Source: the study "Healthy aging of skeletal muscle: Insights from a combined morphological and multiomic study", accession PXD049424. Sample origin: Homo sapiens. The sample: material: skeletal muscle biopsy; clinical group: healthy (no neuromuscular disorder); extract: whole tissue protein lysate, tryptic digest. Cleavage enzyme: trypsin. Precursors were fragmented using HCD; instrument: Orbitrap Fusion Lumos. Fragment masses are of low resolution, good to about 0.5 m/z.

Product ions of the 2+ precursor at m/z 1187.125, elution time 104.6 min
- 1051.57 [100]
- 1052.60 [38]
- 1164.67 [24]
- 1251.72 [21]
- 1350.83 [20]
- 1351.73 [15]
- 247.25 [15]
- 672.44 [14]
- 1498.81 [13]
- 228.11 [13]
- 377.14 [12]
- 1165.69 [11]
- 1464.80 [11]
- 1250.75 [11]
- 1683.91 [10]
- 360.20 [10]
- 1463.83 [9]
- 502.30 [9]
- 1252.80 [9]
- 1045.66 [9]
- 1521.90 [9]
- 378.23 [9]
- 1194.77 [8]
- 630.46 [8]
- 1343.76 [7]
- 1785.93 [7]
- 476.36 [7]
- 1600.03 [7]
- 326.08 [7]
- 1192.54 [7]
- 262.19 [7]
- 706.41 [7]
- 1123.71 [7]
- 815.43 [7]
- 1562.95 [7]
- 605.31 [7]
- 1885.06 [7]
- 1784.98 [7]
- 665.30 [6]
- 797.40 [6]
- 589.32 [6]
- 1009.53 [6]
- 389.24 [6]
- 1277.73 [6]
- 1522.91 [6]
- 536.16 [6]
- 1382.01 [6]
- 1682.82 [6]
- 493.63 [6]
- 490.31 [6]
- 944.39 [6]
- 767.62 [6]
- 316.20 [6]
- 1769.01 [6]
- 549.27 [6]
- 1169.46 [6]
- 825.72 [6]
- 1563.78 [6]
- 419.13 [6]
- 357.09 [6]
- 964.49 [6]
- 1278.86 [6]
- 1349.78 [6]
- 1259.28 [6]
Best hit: no peptide assigned